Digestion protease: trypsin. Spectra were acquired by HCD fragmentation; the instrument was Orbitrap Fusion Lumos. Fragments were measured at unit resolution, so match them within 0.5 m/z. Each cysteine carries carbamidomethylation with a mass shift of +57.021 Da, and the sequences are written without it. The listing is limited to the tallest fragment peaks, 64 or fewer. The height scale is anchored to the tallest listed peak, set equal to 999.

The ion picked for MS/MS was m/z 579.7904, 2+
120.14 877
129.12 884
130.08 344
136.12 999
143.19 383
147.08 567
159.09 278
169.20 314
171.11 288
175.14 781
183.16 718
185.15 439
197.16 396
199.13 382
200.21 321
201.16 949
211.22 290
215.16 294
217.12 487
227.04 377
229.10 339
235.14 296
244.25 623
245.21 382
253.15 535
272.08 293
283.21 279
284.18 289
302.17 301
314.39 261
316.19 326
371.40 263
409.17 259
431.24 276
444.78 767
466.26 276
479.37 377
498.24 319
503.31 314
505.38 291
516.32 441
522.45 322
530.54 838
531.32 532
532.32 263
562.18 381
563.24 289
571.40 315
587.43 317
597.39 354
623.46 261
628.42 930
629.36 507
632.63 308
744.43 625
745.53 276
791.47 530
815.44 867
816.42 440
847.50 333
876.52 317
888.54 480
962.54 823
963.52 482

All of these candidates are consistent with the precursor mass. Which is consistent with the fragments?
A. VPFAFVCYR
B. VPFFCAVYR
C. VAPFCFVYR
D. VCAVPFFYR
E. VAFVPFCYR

A = VPFAFVCYR.

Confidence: 0.99
Peak labels:
- 120.14: Imm-F
- 136.12: Imm-Y
- 169.20: a2
- 175.14: y1
- 197.16: b2
- 316.19: a3
- 498.24: y3
- 530.54: y8++
- 597.39: y4
- 744.43: y5
- 745.53: y5 iso1
- 815.44: y6
- 816.42: y6 iso1
- 962.54: y7
- 963.52: y7 iso1